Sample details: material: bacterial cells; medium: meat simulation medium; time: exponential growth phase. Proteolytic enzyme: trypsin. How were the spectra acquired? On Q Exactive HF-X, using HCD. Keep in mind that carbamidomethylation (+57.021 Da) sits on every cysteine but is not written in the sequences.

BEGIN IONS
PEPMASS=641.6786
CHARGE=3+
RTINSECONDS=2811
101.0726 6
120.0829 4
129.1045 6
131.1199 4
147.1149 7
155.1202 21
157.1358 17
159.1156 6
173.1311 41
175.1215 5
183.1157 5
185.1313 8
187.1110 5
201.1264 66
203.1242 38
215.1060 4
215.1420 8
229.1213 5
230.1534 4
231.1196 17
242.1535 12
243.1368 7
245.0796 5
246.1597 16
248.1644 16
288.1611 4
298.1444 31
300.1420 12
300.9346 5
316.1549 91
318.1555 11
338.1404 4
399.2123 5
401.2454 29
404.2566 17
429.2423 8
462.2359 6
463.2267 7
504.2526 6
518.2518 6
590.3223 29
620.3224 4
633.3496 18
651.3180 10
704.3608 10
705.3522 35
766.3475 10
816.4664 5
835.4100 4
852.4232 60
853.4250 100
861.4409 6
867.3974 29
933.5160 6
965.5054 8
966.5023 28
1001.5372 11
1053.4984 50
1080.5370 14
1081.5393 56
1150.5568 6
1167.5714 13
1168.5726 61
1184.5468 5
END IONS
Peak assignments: y1 +R (175.12); y2 +A (246.16); y4 +TD (462.24); y6 +LE (704.36); y9 +PSL (1001.54); y11^2 +HT (620.32); b2 +AL (185.13); y15-NH3^2 (861.44); a2 (157.14); Q immonium (101.07)
Putative peptide: ALQEIEHTPSLLETDAR [fairly confident, 90%]
Mods: none | Calculated mass: 1921.9745 Da | Share of listed intensity explained: 8% | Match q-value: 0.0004 | Neutral mass: 1922.014 Da | Residues the ladder does not order: A1-L2, Q3-E6, H7-T8, P9-L11, L12-E13, T14-D15
Probably mixed in: ISDIFDGEGVTK/2 at m/z 640.83, with y1 (147.11); b2 (201.13); y2 (248.16); b3 (316.15); y4 (404.26); b4 (429.24); y6 (590.32); y7 (705.35); y8 (852.42); y9 (965.51); y10 (1080.54); y11 (1167.57)